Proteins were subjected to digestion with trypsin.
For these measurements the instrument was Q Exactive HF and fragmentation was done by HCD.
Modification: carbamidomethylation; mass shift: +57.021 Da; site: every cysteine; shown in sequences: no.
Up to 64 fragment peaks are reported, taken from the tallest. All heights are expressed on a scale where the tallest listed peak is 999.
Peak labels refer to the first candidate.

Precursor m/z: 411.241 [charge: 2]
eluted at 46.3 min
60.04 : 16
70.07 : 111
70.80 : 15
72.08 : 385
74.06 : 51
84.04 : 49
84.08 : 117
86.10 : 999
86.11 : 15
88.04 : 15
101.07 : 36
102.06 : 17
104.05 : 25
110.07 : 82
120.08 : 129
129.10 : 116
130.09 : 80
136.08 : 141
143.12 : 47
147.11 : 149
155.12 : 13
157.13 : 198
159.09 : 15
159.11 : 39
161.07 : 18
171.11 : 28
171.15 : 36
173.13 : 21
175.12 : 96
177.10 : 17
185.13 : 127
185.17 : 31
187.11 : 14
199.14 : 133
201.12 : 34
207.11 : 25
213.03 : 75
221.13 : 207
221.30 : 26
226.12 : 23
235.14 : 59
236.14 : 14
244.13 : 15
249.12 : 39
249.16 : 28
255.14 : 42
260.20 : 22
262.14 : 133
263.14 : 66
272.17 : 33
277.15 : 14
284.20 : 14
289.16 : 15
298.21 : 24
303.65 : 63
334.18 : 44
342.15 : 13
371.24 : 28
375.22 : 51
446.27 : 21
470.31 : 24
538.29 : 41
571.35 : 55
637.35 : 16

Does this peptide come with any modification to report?
No modification to report.

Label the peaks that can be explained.
y(1)+ +K (147.11), y(2)+ +D (262.14), y(3)+ +I (375.22), y(4)+ +Y (538.29), y(5)+ +V (637.35), b(2)+ +LA (185.13), b(3)+ +V (284.20), y(1)-H2O+ (129.10), y(1)-NH3+ (130.09), y(2)-H2O+ (244.13), a(2)+ (157.13), int(AV-CO) (143.12), int(AV) (171.11), int(VY-CO) (235.14), int(YI-CO) (249.16), int(VY) (263.14), int(YI) (277.15), int(AVY) (334.18), immonium V (72.08), immonium K-NH3 (84.08), immonium L/I (86.10), immonium D (88.04), immonium Y (136.08)

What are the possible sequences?
#1 LAVYIDK: 0.98